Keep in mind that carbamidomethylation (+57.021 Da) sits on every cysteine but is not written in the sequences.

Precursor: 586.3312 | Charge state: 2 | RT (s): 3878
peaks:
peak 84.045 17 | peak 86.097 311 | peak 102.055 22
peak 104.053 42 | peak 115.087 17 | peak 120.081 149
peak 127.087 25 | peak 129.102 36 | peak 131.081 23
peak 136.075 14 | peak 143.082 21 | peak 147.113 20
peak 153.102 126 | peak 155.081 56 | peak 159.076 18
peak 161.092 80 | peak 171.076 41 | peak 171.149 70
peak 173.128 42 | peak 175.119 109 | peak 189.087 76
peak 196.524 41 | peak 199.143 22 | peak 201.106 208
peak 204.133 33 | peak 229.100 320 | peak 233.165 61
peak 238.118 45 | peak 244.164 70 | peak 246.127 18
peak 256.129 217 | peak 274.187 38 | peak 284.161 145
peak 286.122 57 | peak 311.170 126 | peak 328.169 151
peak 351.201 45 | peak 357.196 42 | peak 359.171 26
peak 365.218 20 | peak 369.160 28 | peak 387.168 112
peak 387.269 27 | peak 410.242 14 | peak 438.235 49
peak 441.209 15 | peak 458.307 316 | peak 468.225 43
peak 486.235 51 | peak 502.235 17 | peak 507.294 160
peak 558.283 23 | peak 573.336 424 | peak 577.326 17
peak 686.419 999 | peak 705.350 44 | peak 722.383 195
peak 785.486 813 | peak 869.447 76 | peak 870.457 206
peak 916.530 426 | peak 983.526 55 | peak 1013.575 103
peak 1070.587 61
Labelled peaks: Imm-L/I (86.097) | Imm-M (104.053) | internal GP-CO (127.087) | a2 (131.081) | internal GP (155.081) | b2 (159.076) | y1 (175.119) | internal PM-CO (201.106) | internal PM (229.100) | b3-H2O (238.118) | b3 (256.129) | y2 (274.187) | internal GPM (286.122) | internal PMV (328.169) | b4-H2O (369.160) | b4 (387.168) | y3 (387.269) | y4 (458.307) | b5-H2O (468.225) | b5 (486.235) | y9++ (507.294) | y5 (573.336) | parent-H2O++ (577.326) | y6 (686.419) | y7 (785.486) | y8 (916.530) | y9 (1013.575) | y10 (1070.587)
Peptide call: TGPMVLDALVR (0.99)
Modified residues: none
Monoisotopic mass: 1170.6431 Da
Intensity explained: 72%
Backbone bonds with an ion: 10 of 10
Protein: Succinate dehydrogenase [ubiquinone] iron-sulfur subunit, mitochondrial (SMACR_00236, A0A8S9A4C7)
Precursor neutral mass: 1170.648 Da
Order not fixed by the main ion series: none
Looks chimeric with: TSLFGNLSFGK (2+, m/z 585.81): y1 (147.113) | b2 (189.087) | y2 (204.133) | y3 (351.201) | y4 (438.235) | y7 (722.383) | y8 (869.447)

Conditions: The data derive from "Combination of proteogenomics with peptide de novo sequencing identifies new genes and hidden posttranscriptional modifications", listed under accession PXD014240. Origin (species): Sordaria macrospora. Experimental condition: strain: R19027 (wild type); genotype: wild type; genome: PRJNA391581; material: mycelium; time: 7 days; medium: BMM liquid medium; method: trypsin digestion, pH 8. Protease: trypsin.